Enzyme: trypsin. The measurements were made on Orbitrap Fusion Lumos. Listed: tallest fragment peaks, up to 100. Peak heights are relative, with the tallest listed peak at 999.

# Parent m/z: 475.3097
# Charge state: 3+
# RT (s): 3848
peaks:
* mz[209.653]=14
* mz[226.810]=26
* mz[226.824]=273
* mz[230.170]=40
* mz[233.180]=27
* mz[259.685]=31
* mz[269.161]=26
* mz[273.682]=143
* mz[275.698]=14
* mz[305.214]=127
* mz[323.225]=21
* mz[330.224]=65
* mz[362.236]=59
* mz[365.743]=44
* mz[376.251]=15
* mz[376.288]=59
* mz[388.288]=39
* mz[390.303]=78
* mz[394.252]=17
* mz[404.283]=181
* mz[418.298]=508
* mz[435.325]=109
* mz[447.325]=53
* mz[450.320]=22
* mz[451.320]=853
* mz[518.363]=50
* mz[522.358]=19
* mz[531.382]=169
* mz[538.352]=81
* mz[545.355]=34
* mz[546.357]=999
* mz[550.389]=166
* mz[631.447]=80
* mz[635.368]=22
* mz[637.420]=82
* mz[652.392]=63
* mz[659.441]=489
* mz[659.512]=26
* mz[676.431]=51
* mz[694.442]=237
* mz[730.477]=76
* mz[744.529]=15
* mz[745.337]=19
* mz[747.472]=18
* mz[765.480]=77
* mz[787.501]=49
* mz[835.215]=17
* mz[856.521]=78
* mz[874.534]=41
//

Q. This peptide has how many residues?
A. 8 residues long.

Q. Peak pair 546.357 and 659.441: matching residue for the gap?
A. That is a gap of 113.084, so it matches leucine or isoleucine (L/I) (residue mass 113.084).

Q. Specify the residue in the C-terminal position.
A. Lysine, written K.

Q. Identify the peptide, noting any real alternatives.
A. (+304.21)-LQLAGSVK(+304.21)
Est. probability: 0.99

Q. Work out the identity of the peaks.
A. b2 546.357; y1 451.320; b1 418.298; b3 659.441; y4 694.442; y2 550.389; tag ion 305.214; y3 637.420; a3 631.447; b6-H2O 856.521; a1 390.303; y5 765.480; b4 730.477; y4-H2O 676.431; a2 518.363; b5 787.501; b6 874.534; y5-H2O 747.472; y2++ 275.698

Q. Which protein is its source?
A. 2-hydroxymuconic semialdehyde dehydrogenase (Bd0581, Q6MQ98), residues 233 to 240.

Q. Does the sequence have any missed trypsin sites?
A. The peptide contains none.

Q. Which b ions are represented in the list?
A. b1, b2, b3, b4, b5 and b6.